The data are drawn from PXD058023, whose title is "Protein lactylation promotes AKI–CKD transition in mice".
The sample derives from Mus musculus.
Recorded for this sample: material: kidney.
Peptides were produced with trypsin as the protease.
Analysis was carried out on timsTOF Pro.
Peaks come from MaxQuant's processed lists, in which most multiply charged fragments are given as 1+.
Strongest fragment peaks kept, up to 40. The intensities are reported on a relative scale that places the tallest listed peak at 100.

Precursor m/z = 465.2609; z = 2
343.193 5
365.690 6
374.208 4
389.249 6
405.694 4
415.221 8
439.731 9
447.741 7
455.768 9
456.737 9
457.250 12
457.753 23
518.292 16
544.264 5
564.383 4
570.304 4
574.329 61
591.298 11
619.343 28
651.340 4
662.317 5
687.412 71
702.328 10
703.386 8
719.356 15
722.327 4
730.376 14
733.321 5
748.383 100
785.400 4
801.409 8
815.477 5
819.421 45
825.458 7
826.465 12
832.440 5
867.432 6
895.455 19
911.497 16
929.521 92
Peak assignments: 389.249 -> y2 +K(hib)R | 574.329 -> y4 +GQ | 687.412 -> y5 +L | 815.477 -> y6 +Q | 929.521 -> prec
Proposed sequence: NQLGQK(hib)R
Probability correct: 0.90
Close rivals: none
Modified residues: hydroxyisobutyrylation on K6
Chemical formula: C38H68N14O13
Monoisotopic mass: 928.5090 Da
Share of listed intensity explained: 34%
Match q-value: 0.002
Source protein: Major vault protein (Mvp, Q9EQK5)
Residues: 294-300
Measured neutral mass: 928.507 Da
Order not shown by the fragments: G4-Q5, K6-R7